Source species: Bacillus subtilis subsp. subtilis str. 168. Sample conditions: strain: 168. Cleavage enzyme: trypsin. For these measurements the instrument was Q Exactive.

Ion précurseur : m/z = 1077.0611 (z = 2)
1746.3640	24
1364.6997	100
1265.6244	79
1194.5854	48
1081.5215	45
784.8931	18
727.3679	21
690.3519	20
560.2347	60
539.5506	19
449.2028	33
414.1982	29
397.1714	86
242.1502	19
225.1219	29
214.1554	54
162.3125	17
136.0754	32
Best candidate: QLGDYLVVAISTDEFNLQK
Est. probability: 90%
Other candidates: nothing close
PTMs: none; Molecular formula: C97H153N23O32; Theoretical neutral mass: 2152.1052 Da; Error: +1.1 ppm; Explained intensity: 87%; Bonds covered: 7 of 18; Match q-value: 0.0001; Taxon: Bacillus subtilis; Residues whose order the peaks leave open: Q1-L2, G3-D4, Y5-L6, S11-K19
Peak labels: imm. Y (136.0754), a_2 (214.1554), b_2-NH3 (225.1219), b_2 (242.1502), b_4-NH3 (397.1714), b_4 (414.1982), internal LGDY (449.2028), b_5-NH3 (560.2347), b_6 (690.3519), y_9 (1081.5215), y_10 (1194.5854), y_11 (1265.6244), y_12 (1364.6997)